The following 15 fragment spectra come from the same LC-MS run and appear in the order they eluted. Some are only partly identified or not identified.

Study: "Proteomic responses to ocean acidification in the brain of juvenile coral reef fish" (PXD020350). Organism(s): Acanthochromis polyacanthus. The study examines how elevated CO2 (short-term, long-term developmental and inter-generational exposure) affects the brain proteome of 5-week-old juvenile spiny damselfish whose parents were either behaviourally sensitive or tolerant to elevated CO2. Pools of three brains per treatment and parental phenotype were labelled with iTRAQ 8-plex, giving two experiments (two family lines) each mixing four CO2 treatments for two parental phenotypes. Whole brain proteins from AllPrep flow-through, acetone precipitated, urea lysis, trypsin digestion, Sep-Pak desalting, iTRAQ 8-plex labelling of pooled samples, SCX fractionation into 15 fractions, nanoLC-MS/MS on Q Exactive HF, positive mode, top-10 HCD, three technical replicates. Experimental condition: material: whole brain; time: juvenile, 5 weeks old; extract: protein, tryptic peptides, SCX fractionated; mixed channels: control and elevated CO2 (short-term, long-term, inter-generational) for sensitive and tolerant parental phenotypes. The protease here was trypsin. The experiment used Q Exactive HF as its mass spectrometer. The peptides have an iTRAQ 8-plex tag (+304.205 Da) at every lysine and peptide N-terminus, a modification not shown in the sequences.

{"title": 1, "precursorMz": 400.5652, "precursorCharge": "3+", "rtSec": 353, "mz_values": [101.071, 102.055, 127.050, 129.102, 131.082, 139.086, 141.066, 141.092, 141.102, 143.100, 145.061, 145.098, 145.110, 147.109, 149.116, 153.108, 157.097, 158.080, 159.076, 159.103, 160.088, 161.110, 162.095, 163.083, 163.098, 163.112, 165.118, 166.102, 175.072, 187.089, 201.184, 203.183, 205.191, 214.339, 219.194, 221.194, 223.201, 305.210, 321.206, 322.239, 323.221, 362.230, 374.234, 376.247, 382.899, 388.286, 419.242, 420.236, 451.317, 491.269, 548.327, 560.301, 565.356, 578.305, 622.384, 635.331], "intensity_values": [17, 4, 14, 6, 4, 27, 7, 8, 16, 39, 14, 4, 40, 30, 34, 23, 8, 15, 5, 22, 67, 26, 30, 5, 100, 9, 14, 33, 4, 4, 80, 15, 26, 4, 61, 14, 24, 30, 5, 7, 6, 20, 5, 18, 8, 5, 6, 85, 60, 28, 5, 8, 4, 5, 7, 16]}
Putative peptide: GDGTGGK, moderate
Fragment matches: 451.317 -> y(1) | 565.356 -> y(3) | 362.230 -> b(1) | 635.331 -> b(4) | 548.327 -> y(3)-17 | 305.210 -> whole tag

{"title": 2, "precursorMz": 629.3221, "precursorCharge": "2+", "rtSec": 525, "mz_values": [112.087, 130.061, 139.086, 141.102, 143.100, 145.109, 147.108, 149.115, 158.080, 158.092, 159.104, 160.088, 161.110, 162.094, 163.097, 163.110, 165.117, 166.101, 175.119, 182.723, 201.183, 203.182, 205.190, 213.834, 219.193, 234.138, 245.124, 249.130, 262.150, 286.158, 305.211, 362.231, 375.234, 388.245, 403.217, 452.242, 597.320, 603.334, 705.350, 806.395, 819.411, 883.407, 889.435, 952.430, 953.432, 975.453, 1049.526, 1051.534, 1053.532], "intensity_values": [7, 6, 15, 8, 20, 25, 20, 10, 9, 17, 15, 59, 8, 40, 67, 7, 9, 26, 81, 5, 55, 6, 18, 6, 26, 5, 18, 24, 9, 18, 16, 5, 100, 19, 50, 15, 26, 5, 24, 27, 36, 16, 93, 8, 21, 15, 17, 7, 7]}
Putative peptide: M[Oxidation]TNTDLSR, very high
Monoisotopic mass: 1256.6338 Da
Source protein: Ribosomal protein L4 (A0A3Q1FI72)
Order taken from the database: N3-D5
Fragment matches: 175.119 -> y(1) | 262.150 -> y(2) | 375.234 -> y(3) | 705.350 -> y(6) | 806.395 -> y(7) | 452.242 -> b(1) | 883.407 -> b(5) | 158.092 -> y(1)-17 | 245.124 -> y(2)-17 | 603.334 -> b(3)-64 | 819.411 -> b(5)-64 | 597.320 -> prec-64^2 | 112.087 -> R-17 immonium | 305.211 -> whole tag

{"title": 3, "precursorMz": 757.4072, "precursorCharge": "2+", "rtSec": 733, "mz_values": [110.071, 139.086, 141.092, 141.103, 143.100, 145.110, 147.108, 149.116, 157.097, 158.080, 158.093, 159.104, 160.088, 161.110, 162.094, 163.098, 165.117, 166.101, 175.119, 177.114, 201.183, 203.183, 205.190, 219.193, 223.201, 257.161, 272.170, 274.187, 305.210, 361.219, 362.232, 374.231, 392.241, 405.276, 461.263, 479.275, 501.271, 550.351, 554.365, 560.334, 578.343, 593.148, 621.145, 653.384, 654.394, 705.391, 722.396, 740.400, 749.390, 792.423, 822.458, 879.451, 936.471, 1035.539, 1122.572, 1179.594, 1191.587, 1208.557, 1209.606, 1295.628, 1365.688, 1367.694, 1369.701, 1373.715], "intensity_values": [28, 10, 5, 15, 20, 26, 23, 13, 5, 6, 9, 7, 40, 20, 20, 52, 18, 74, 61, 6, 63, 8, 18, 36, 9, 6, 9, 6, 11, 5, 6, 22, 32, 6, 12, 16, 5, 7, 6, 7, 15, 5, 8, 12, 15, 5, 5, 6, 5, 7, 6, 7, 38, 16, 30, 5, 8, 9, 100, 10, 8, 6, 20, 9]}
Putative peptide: SSVGSSGSVTSVR, very high
Monoisotopic mass: 1512.8051 Da
Order taken from the database: G7-T10
Fragment matches: 175.119 -> y(1) | 274.187 -> y(2) | 361.219 -> y(3) | 705.391 -> y(7) | 792.423 -> y(8) | 879.451 -> y(9) | 936.471 -> y(10) | 1035.539 -> y(11) | 1122.572 -> y(12) | 392.241 -> b(1) | 479.275 -> b(2) | 578.343 -> b(3) | 722.396 -> b(5) | 158.093 -> y(1)-17 | 257.161 -> y(2)-17 | 461.263 -> b(2)-18 | 560.334 -> b(3)-18 | 550.351 -> a(3) | 305.210 -> whole tag

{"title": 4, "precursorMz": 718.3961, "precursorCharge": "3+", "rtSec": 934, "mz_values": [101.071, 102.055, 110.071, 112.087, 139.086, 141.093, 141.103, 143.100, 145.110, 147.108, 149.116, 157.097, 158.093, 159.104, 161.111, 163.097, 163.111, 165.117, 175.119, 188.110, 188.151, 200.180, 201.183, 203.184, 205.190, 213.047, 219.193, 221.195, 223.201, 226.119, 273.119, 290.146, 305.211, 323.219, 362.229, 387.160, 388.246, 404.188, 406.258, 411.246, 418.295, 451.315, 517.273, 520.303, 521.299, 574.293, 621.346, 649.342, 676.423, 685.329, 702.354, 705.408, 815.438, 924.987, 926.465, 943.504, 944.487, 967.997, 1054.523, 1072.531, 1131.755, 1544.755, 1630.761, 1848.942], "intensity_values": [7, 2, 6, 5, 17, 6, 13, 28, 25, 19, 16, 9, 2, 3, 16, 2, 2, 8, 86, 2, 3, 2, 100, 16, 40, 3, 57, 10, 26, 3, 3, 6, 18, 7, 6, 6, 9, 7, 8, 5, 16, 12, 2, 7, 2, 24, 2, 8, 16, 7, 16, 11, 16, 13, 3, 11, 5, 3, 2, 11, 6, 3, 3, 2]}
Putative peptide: TNEKEQLQGLNDR, very high
Monoisotopic mass: 2152.1698 Da
Order taken from the database: none
Fragment matches: 175.119 -> y(1) | 290.146 -> y(2) | 404.188 -> y(3) | 517.273 -> y(4) | 574.293 -> y(5) | 702.354 -> y(6) | 815.438 -> y(7) | 943.504 -> y(8) | 1072.531 -> y(9) | 406.258 -> b(1) | 520.303 -> b(2) | 649.342 -> b(3) | 158.093 -> y(1)-17 | 273.119 -> y(2)-17 | 387.160 -> y(3)-17 | 685.329 -> y(6)-17 | 926.465 -> y(8)-17 | 1054.523 -> y(9)-18 | 621.346 -> a(3) | 101.071 -> Q immonium | 102.055 -> E immonium | 112.087 -> R-17 immonium | 305.211 -> whole tag

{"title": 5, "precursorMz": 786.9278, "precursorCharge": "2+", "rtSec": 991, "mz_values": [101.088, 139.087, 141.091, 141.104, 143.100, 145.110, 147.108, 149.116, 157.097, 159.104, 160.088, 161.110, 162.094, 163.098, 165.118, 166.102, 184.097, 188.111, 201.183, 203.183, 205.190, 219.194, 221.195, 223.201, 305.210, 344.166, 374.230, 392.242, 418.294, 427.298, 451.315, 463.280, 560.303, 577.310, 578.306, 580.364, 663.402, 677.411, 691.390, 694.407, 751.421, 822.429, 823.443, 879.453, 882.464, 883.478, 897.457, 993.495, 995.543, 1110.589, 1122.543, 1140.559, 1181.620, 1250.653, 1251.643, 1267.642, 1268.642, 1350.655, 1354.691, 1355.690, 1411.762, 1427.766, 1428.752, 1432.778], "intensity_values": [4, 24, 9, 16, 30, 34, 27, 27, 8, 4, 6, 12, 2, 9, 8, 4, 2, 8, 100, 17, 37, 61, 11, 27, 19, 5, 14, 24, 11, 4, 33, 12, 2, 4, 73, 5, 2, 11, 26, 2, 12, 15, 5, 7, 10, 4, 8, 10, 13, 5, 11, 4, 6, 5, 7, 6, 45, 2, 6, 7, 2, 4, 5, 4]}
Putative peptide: SADIMGNEK, very high
Monoisotopic mass: 1571.8439 Da
Source protein: Keratin 18a, tandem duplicate 1 (A0A3Q1G7P9)
Order taken from the database: none
Fragment matches: 451.315 -> y(1) | 580.364 -> y(2) | 694.407 -> y(3) | 751.421 -> y(4) | 882.464 -> y(5) | 995.543 -> y(6) | 1110.589 -> y(7) | 1181.620 -> y(8) | 392.242 -> b(1) | 463.280 -> b(2) | 578.306 -> b(3) | 691.390 -> b(4) | 822.429 -> b(5) | 879.453 -> b(6) | 993.495 -> b(7) | 1122.543 -> b(8) | 560.303 -> b(3)-18 | 305.210 -> whole tag

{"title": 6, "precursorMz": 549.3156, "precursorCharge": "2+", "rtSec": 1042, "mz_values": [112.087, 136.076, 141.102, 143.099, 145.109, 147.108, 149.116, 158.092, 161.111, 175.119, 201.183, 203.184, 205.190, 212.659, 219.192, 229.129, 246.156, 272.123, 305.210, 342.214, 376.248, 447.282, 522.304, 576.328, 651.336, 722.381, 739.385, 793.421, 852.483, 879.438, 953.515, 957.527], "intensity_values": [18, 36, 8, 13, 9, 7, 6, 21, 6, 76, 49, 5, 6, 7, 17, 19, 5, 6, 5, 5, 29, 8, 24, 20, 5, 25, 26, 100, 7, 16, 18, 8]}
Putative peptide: AAEYLAR, very high
Monoisotopic mass: 1096.6184 Da
Order taken from the database: none
Fragment matches: 175.119 -> y(1) | 246.156 -> y(2) | 522.304 -> y(4) | 651.336 -> y(5) | 722.381 -> y(6) | 376.248 -> b(1) | 447.282 -> b(2) | 576.328 -> b(3) | 739.385 -> b(4) | 852.483 -> b(5) | 158.092 -> y(1)-17 | 229.129 -> y(2)-17 | 342.214 -> y(3)-17 | 112.087 -> R-17 immonium | 136.076 -> Y immonium | 305.210 -> whole tag

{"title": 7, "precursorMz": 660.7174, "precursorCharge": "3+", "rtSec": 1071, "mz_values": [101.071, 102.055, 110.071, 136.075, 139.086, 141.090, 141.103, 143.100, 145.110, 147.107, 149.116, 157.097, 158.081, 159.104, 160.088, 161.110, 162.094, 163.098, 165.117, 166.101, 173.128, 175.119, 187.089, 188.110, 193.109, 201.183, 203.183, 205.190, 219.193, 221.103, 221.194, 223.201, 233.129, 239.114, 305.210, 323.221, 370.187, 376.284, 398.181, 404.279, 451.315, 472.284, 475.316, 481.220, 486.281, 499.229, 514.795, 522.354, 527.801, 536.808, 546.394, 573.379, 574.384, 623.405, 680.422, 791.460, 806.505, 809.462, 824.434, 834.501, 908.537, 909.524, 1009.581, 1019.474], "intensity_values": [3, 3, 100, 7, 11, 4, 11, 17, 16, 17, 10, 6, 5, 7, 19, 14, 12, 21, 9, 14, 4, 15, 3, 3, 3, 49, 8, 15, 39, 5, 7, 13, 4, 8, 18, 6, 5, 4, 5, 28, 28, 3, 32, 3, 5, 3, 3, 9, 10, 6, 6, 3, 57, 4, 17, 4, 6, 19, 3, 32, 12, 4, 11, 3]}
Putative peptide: VAVPYHTVEGTAK, very high
Monoisotopic mass: 1979.1301 Da
Order taken from the database: P4-Y5
Fragment matches: 451.315 -> y(1) | 522.354 -> y(2) | 623.405 -> y(3) | 680.422 -> y(4) | 809.462 -> y(5) | 908.537 -> y(6) | 1009.581 -> y(7) | 404.279 -> b(1) | 475.316 -> b(2) | 574.384 -> b(3) | 834.501 -> b(5) | 486.281 -> b(6)^2 | 536.808 -> b(7)^2 | 791.460 -> y(5)-18 | 527.801 -> b(7)-18^2 | 376.284 -> a(1) | 546.394 -> a(3) | 806.505 -> a(5) | 221.103 -> internal HT-18 | 239.114 -> internal HT | 398.181 -> internal PYH | 499.229 -> internal PYHT | 102.055 -> E immonium | 110.071 -> H immonium | 136.075 -> Y immonium | 305.210 -> whole tag

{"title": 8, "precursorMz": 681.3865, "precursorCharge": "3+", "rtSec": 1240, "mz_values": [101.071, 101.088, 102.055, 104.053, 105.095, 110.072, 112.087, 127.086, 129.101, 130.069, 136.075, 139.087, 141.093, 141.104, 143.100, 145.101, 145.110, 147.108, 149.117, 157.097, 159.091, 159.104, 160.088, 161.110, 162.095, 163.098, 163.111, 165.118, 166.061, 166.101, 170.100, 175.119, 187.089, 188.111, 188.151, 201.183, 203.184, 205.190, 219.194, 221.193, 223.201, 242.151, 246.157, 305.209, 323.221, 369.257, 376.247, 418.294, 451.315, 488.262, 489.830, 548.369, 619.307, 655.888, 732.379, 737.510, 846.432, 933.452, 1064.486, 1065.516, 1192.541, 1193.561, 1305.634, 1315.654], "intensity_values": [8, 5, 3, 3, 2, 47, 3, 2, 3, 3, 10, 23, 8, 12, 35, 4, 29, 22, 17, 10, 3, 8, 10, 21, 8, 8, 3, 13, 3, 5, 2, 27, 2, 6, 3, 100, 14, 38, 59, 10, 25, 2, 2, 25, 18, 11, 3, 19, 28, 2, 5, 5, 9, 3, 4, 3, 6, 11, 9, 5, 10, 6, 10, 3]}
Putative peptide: KIQMSNLMNQAR, high
Monoisotopic mass: 2041.1386 Da
Order taken from the database: N9-Q10
Fragment matches: 175.119 -> y(1) | 246.157 -> y(2) | 488.262 -> y(4) | 619.307 -> y(5) | 732.379 -> y(6) | 846.432 -> y(7) | 933.452 -> y(8) | 1064.486 -> y(9) | 1192.541 -> y(10) | 1305.634 -> y(11) | 737.510 -> b(1) | 369.257 -> b(1)^2 | 489.830 -> b(3)^2 | 655.888 -> b(6)^2 | 101.071 -> Q immonium | 104.053 -> M immonium | 112.087 -> R-17 immonium | 305.209 -> whole tag

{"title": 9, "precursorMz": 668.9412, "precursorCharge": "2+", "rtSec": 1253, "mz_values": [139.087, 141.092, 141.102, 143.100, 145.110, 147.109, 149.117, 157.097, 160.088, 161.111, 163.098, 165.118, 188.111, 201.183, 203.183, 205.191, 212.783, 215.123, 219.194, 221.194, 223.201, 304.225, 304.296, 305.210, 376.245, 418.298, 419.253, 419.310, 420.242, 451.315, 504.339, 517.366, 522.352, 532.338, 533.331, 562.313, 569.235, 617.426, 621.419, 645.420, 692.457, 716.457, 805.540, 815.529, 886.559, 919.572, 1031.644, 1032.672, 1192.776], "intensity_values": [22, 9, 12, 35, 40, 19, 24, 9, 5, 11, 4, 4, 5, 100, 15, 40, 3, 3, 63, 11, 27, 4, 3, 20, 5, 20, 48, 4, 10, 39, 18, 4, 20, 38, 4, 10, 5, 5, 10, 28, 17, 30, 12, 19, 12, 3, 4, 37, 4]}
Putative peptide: NLIAVAK, very high
Monoisotopic mass: 1335.8699 Da
Source protein: Vesicle amine transport 1 (A0A3Q1EEF1)
Order taken from the database: none
Fragment matches: 451.315 -> y(1) | 522.352 -> y(2) | 621.419 -> y(3) | 692.457 -> y(4) | 805.540 -> y(5) | 419.253 -> b(1) | 532.338 -> b(2) | 645.420 -> b(3) | 716.457 -> b(4) | 815.529 -> b(5) | 886.559 -> b(6) | 504.339 -> a(2) | 617.426 -> a(3) | 305.210 -> whole tag

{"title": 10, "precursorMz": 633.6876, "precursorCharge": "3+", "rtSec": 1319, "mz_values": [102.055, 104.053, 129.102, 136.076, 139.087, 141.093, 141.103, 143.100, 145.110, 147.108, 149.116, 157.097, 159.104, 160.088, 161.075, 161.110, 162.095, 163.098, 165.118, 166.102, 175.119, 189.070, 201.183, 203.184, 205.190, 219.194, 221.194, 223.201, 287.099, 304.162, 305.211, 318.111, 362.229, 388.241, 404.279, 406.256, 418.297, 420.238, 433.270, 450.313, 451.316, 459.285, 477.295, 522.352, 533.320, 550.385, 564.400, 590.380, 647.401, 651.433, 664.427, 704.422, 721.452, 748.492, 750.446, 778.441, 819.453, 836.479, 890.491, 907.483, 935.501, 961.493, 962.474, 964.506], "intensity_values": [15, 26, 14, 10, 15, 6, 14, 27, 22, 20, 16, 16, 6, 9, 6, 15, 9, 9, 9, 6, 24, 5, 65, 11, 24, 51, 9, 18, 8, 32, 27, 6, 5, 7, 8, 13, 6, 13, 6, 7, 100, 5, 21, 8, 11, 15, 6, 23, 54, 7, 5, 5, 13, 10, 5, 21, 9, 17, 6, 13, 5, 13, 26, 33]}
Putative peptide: TALGMEGVDGNVK, very high
Monoisotopic mass: 1898.0393 Da
Source protein: Paralemmin-1 (A0A3Q1GEN4)
Order taken from the database: none
Fragment matches: 451.316 -> y(1) | 550.385 -> y(2) | 664.427 -> y(3) | 721.452 -> y(4) | 836.479 -> y(5) | 406.256 -> b(1) | 477.295 -> b(2) | 590.380 -> b(3) | 647.401 -> b(4) | 778.441 -> b(5) | 907.483 -> b(6) | 964.506 -> b(7) | 704.422 -> y(4)-17 | 819.453 -> y(5)-17 | 459.285 -> b(2)-18 | 750.446 -> a(5) | 287.099 -> internal DGN | 318.111 -> internal GME | 102.055 -> E immonium | 104.053 -> M immonium | 305.211 -> whole tag

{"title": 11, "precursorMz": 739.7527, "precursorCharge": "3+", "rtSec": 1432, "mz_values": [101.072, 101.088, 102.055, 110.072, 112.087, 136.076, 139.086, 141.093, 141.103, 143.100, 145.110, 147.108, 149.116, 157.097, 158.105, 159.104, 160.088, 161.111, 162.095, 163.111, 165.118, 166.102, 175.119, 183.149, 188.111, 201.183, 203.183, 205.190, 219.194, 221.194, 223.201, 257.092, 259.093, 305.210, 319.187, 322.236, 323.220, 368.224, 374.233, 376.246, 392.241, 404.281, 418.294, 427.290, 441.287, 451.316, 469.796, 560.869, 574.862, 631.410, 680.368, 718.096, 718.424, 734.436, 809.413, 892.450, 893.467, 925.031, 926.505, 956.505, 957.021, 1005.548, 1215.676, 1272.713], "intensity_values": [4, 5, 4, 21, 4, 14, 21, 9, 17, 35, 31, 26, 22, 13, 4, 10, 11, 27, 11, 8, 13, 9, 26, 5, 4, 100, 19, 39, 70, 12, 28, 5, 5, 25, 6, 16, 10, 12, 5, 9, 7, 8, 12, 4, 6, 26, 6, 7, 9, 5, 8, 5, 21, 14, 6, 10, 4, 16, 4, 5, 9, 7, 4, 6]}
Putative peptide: SGKGPIIM[Oxidation]ELQTYR, low; SGKGPILM[Oxidation]ELQTYR, low
Fragment matches (first sequence): 175.119 -> y(1) | 680.368 -> y(5) | 809.413 -> y(6) | 392.241 -> b(1) | 441.287 -> b(3)^2 | 469.796 -> b(4)^2 | 574.862 -> b(6)^2 | 631.410 -> b(7)^2 | 892.450 -> y(7)-64 | 1215.676 -> y(10)-64 | 718.424 -> prec-64^3 | 101.072 -> Q immonium | 102.055 -> E immonium | 112.087 -> R-17 immonium | 136.076 -> Y immonium | 305.210 -> whole tag

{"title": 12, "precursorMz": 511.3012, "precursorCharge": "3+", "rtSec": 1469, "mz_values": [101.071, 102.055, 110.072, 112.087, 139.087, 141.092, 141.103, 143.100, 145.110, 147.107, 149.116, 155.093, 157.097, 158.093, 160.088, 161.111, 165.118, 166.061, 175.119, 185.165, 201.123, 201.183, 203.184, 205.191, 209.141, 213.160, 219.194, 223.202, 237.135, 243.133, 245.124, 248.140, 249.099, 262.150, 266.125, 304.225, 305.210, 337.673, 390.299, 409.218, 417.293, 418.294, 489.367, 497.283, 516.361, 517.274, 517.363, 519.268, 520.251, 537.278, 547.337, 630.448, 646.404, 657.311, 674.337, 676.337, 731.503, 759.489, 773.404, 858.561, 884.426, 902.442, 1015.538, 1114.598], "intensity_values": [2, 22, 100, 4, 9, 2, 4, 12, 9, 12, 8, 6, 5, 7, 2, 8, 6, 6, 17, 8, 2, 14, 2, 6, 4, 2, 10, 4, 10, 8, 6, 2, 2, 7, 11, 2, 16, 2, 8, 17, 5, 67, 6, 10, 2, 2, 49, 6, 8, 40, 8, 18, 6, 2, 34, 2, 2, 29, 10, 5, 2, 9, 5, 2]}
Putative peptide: LVLEVHQFSR, very high
Monoisotopic mass: 1530.8825 Da
Source protein: Spectrin beta chain (A0A3Q1EEU2)
Order taken from the database: none
Fragment matches: 175.119 -> y(1) | 262.150 -> y(2) | 409.218 -> y(3) | 537.278 -> y(4) | 674.337 -> y(5) | 337.673 -> y(5)^2 | 773.404 -> y(6) | 902.442 -> y(7) | 1015.538 -> y(8) | 1114.598 -> y(9) | 418.294 -> b(1) | 517.363 -> b(2) | 630.448 -> b(3) | 759.489 -> b(4) | 858.561 -> b(5) | 158.093 -> y(1)-17 | 245.124 -> y(2)-17 | 519.268 -> y(4)-18 | 520.251 -> y(4)-17 | 657.311 -> y(5)-17 | 884.426 -> y(7)-18 | 390.299 -> a(1) | 489.367 -> a(2) | 185.165 -> internal VL-28 | 209.141 -> internal VH-28 | 213.160 -> internal VL | 237.135 -> internal VH | 243.133 -> internal LE | 266.125 -> internal HQ | 101.071 -> Q immonium | 102.055 -> E immonium | 110.072 -> H immonium | 112.087 -> R-17 immonium | 305.210 -> whole tag

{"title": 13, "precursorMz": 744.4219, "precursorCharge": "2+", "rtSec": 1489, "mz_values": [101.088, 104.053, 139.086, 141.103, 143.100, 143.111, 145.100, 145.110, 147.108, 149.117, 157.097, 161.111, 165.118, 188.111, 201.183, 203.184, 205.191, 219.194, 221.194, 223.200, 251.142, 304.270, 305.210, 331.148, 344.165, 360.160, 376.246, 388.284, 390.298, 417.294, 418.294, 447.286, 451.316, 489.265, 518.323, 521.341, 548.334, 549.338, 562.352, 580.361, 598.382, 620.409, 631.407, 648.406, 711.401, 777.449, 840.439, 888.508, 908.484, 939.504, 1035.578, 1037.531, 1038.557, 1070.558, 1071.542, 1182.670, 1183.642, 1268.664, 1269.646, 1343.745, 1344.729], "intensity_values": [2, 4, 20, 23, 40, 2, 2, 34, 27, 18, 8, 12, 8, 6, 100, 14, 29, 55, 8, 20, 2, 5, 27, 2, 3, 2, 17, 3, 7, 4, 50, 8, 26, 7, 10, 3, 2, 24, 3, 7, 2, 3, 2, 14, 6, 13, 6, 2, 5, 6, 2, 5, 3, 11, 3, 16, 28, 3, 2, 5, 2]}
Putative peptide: LMVEMEK, very high
Monoisotopic mass: 1486.8349 Da
Order taken from the database: none
Fragment matches: 451.316 -> y(1) | 580.361 -> y(2) | 711.401 -> y(3) | 840.439 -> y(4) | 939.504 -> y(5) | 1070.558 -> y(6) | 418.294 -> b(1) | 549.338 -> b(2) | 648.406 -> b(3) | 777.449 -> b(4) | 908.484 -> b(5) | 1037.531 -> b(6) | 562.352 -> y(2)-18 | 390.298 -> a(1) | 521.341 -> a(2) | 620.409 -> a(3) | 360.160 -> internal MVE | 104.053 -> M immonium | 305.210 -> whole tag
Likely also present: AAALEQFK, charge 2, m/z 743.45; its peaks: 447.286 -> b(2) | 518.323 -> b(3) | 598.382 -> y(2) | 631.407 -> b(4) | 888.508 -> b(6) | 1035.578 -> b(7)

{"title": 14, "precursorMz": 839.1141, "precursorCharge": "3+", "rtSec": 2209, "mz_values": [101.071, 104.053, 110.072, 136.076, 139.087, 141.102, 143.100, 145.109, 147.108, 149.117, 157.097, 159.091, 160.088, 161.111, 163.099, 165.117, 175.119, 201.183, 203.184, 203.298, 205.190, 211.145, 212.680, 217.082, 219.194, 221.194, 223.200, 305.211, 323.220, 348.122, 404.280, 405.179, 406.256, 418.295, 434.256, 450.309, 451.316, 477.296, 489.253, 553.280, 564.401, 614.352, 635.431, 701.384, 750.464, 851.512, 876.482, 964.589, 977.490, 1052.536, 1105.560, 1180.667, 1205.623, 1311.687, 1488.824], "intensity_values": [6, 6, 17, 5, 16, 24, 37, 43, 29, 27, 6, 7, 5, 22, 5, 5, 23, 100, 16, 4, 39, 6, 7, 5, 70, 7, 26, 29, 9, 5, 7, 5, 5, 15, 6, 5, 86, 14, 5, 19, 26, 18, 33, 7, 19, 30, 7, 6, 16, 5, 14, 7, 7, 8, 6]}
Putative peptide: TAHSFEQVMTDITDAIK, very high
Monoisotopic mass: 2514.3249 Da
Order taken from the database: F5-E6, V8-M9, T10-D11
Fragment matches: 451.316 -> y(1) | 564.401 -> y(2) | 635.431 -> y(3) | 750.464 -> y(4) | 851.512 -> y(5) | 964.589 -> y(6) | 1180.667 -> y(8) | 406.256 -> b(1) | 477.296 -> b(2) | 614.352 -> b(3) | 701.384 -> b(4) | 977.490 -> b(6) | 489.253 -> b(6)^2 | 1105.560 -> b(7) | 553.280 -> b(7)^2 | 348.122 -> internal MTD | 101.071 -> Q immonium | 104.053 -> M immonium | 110.072 -> H immonium | 305.211 -> whole tag

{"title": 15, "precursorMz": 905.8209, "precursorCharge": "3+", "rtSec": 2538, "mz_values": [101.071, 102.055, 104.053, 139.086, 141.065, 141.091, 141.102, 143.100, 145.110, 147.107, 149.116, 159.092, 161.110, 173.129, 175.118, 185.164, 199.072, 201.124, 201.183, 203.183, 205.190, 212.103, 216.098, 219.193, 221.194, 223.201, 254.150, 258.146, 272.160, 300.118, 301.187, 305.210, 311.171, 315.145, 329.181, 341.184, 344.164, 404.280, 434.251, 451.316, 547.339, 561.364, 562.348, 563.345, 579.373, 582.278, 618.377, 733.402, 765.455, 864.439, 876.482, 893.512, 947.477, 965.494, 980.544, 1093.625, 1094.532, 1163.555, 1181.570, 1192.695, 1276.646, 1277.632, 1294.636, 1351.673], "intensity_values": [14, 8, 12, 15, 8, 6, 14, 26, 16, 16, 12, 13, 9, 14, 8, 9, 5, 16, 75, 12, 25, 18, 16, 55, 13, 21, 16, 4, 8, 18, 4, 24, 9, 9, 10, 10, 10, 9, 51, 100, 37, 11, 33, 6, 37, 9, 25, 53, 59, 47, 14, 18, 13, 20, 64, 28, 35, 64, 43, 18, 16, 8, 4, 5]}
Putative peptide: EIADMTESIGTAVISQWQK, very high
Monoisotopic mass: 2714.4410 Da
Source protein: Alanine--tRNA ligase (AARS, A0A3Q1FTP4)
Order taken from the database: T11-A12
Fragment matches: 451.316 -> y(1) | 579.373 -> y(2) | 765.455 -> y(3) | 893.512 -> y(4) | 980.544 -> y(5) | 1093.625 -> y(6) | 1192.695 -> y(7) | 434.251 -> b(1) | 547.339 -> b(2) | 618.377 -> b(3) | 733.402 -> b(4) | 864.439 -> b(5) | 965.494 -> b(6) | 1094.532 -> b(7) | 1181.570 -> b(8) | 1294.636 -> b(9) | 1351.673 -> b(10) | 561.364 -> y(2)-18 | 562.348 -> y(2)-17 | 876.482 -> y(4)-17 | 947.477 -> b(6)-18 | 1163.555 -> b(8)-18 | 1276.646 -> b(9)-18 | 173.129 -> internal SI-28 | 201.124 -> internal SI | 216.098 -> internal SQ | 254.150 -> internal IGT-18 | 258.146 -> internal SIG | 272.160 -> internal IGT | 311.171 -> internal ISQ-18 | 315.145 -> internal QW | 329.181 -> internal ISQ | 101.071 -> Q immonium | 102.055 -> E immonium | 104.053 -> M immonium | 159.092 -> W immonium | 305.210 -> whole tag